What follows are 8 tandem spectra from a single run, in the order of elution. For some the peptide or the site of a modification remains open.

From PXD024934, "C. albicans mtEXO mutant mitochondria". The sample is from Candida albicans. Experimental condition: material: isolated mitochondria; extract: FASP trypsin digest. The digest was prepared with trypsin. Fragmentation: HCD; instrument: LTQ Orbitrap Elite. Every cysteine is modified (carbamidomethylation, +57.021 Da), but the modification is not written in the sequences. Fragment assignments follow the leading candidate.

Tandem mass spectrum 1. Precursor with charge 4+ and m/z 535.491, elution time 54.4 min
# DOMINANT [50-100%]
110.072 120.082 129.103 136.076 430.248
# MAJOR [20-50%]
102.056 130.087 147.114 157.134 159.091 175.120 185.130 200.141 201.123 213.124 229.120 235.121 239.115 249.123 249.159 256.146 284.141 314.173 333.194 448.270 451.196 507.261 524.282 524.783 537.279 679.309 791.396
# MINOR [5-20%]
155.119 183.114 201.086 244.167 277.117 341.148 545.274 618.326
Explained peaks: 110.072: imm. H, 430.248: y3, 136.076: imm. Y, 129.103: y1-H2O, 147.114: y1, 159.091: imm. W, 451.196: internal-THPD, 201.123: a2, 679.309: b6, 333.194: y2, 130.087: y1-NH3, 102.056: imm. E, 229.120: b2, 545.274: y4
Best candidate: VETHPDPHTDYNDADPWK via the M+2 peak
ID confidence: fairly high, 90%
Runners-up: -
Calculated monoisotopic mass: 2135.9185 Da
Bond coverage: 6 of 17
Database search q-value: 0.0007
Taxon: Candida albicans

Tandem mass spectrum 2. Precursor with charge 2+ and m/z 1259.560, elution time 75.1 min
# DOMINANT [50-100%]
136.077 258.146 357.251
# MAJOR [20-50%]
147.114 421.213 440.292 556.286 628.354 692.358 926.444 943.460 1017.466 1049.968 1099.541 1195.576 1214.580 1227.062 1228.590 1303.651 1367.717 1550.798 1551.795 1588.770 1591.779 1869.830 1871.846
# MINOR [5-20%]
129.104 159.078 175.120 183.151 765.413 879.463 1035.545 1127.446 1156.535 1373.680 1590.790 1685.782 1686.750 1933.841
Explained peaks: 258.146: b3, 136.077: imm. Y, 357.251: y3, 1227.062: prec-CH4SO^2, 421.213: b4, 440.292: y4-CH4SO, 1099.541: y10, 926.444: y8-NH3, 147.114: y1, 1195.576: y11-CH4SO, 692.358: y6, 943.460: y8, 628.354: y6-CH4SO, 1588.770: y14, 879.463: y8-CH4SO, 1127.446: b10-H2O, 159.078: b2, 1933.841: y17, 765.413: y7-CH4SO, 129.104: y1-H2O, 1035.545: y10-CH4SO
Best candidate: TGVYYGQCSELCGVNHGMM(ox)PIK via the M+1 peak
ID confidence: low, 45%
Runners-up: TGVYYGQCSELCGVNHGM(ox)MPIK via the M+1 peak (low, 45%)
These differ only in where the modification sits.
Taxon: Candida albicans

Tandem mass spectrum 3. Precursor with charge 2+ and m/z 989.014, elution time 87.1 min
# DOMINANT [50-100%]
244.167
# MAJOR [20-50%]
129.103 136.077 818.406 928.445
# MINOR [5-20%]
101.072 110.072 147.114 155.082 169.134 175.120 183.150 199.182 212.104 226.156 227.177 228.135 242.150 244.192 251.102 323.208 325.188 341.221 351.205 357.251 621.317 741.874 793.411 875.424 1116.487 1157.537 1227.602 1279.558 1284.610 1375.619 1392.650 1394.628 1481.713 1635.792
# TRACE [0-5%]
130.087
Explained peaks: 244.167: y2, 136.077: imm. Y, 818.406: y15^2, 129.103: y1-H2O, 199.182: a2, 227.177: b2, 226.156: y2-H2O, 147.114: y1, 212.104: internal-NP, 351.205: internal-PGPV, 341.221: b3, 155.082: internal-PG, 1481.713: y13, 1635.792: y15, 1157.537: y10, 325.188: internal-LNP, 323.208: b3-H2O, 875.424: y16^2, 228.135: internal-LN, 357.251: y3, 793.411: y7, 101.072: imm. Q, 130.087: y1-NH3
Best candidate: ILNPGPVQSNYGSEYIPK via the M+1 peak
ID confidence: fairly high, 90%
Runners-up: -
Calculated monoisotopic mass: 1975.0051 Da
Bond coverage: 8 of 17
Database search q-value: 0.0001
Taxon: Candida albicans

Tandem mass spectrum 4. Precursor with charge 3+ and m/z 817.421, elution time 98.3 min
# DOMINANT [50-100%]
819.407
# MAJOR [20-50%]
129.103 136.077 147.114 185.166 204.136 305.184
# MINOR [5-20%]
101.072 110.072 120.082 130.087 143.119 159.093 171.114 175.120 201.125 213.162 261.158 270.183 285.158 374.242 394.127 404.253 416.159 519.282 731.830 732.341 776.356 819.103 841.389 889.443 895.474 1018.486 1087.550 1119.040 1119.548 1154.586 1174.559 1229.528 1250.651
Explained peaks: 185.166: a2, 129.103: y1-H2O, 204.136: y2, 147.114: y1, 261.158: y3, 120.082: imm. F, 213.162: b2, 270.183: b3, 130.087: y1-NH3, 895.474: y16^2, 374.242: y4, 1119.548: y20^2 isotope, 101.072: imm. Q, 1119.040: y20^2
Best candidate: VIGEM(ox)NPIESENKFETQIIGGK via the M+1 peak
ID confidence: fairly high, 90%
Runners-up: -
Calculated monoisotopic mass: 2448.2206 Da
Bond coverage: 7 of 21
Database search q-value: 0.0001
Taxon: Candida albicans

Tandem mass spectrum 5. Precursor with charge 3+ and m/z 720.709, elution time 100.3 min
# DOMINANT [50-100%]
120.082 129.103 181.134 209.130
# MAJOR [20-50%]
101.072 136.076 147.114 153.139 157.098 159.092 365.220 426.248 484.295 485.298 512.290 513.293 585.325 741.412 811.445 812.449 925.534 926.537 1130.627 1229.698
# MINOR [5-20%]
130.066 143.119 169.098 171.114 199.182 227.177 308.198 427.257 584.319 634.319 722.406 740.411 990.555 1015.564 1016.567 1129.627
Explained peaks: -
Best candidate: unassigned

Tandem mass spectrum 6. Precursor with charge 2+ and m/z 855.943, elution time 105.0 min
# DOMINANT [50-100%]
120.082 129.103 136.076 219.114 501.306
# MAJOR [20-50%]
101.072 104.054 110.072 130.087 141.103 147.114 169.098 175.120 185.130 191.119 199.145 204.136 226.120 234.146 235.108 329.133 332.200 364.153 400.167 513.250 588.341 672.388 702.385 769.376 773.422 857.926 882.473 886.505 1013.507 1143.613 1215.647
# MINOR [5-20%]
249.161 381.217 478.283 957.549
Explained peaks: 136.076: imm. Y, 129.103: y1-H2O, 400.167: internal-APAC, 147.114: y1, 1013.507: y9, 204.136: y2, 769.376: y7, 104.054: imm. M, 513.250: b5, 130.087: y1-NH3, 185.130: b2
Best candidate: IAPACAIMISSYEVGK via the M+1 peak
ID confidence: fairly high, 90%
Runners-up: -
Calculated monoisotopic mass: 1708.8528 Da
Bond coverage: 6 of 15
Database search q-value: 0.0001
Taxon: Candida albicans

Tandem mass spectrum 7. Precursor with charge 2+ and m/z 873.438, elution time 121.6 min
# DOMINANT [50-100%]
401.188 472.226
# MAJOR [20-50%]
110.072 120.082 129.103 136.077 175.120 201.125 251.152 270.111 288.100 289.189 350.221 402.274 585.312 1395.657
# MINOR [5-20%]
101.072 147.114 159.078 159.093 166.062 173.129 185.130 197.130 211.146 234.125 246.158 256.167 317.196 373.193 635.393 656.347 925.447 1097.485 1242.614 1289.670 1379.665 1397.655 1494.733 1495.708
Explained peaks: 251.152: b2, 110.072: imm. H, 120.082: imm. F, 175.120: y1, 350.221: b3, 1395.657: y12, 1494.733: y13, 1097.485: y9, 159.093: imm. W, 925.447: y7
Best candidate: LHVANLGDSWCGLFR via the M+1 peak
ID confidence: fairly high, 90%
Runners-up: -
Calculated monoisotopic mass: 1743.8515 Da
Bond coverage: 5 of 14
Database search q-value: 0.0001
Taxon: Candida albicans

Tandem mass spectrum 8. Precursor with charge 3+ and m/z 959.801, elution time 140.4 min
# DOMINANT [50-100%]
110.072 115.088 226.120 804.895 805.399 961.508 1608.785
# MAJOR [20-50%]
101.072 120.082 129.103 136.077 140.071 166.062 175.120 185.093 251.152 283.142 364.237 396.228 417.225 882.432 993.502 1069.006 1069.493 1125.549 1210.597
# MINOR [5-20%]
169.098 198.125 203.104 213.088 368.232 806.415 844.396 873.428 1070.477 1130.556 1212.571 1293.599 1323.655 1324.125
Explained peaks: 110.072: imm. H, 226.120: internal-PQ, 1608.785: y14, 805.399: y14^2 isotope, 804.895: y14^2, 120.082: imm. F, 136.077: imm. Y, 283.142: internal-PQG, 1125.549: y19^2, 993.502: y9, 1210.597: y21^2, 175.120: y1, 396.228: internal-PQGL, 882.432: y23^3, 101.072: imm. Q, 1069.006: y18^2, 417.225: y4, 1293.599: y11, 1130.556: b10, 198.125: internal-PQ-CO, 203.104: a2, 873.428: b15^2, 169.098: internal-PA, 213.088: b2-H2O
Best candidate: ETPQGLIEDFHPAFYHGMQFIAGNR via the M+2 peak
ID confidence: fairly high, 90%
Runners-up: -
Calculated monoisotopic mass: 2874.3548 Da
Bond coverage: 11 of 24
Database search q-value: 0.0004
Taxon: Candida albicans